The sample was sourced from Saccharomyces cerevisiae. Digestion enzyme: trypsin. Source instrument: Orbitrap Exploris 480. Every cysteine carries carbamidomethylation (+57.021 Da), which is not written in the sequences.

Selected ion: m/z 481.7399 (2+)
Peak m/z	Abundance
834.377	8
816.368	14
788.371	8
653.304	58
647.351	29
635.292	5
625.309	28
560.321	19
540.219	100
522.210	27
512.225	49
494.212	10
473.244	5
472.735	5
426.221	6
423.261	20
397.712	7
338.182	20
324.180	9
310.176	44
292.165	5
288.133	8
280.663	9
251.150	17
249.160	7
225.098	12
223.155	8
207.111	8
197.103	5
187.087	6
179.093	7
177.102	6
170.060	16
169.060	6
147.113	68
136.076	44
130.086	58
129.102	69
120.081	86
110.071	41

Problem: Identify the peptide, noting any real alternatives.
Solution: [Glu->pyro-Glu]-EGFSHLYK - 90%

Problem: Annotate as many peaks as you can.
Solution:
110.071	imm. H
120.081	imm. F
129.102	y1-H2O
130.086	y1-NH3
136.076	imm. Y
147.113	y1
169.060	b2
197.103	int. SH-CO
223.155	int. HL-CO
225.098	int. SH
251.150	int. HL
280.663	y4++
288.133	a3
292.165	y2-H2O
310.176	y2
324.180	y5++
338.182	int. SHL
397.712	y6++
423.261	y3
426.221	y7++
472.735	prec-H2O++
512.225	a5
522.210	b5-H2O
540.219	b5
560.321	y4
625.309	a6
635.292	b6-H2O
647.351	y5
653.304	b6
788.371	a7
816.368	b7

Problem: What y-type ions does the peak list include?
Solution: y1, y2, y3, y4, y5, y6 and y7.

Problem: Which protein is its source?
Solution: Mitochondrial 2-oxodicarboxylate carrier 1 (ODC1, Q03028), residues 75 to 82.

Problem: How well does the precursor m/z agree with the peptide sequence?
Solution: Error in ppm: -0.5 (calculated m/z 481.7402).

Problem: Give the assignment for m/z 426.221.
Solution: m/z 426.221 is assigned as y7++, that is, the last 7 residues (GFSHLYK), charge 2+.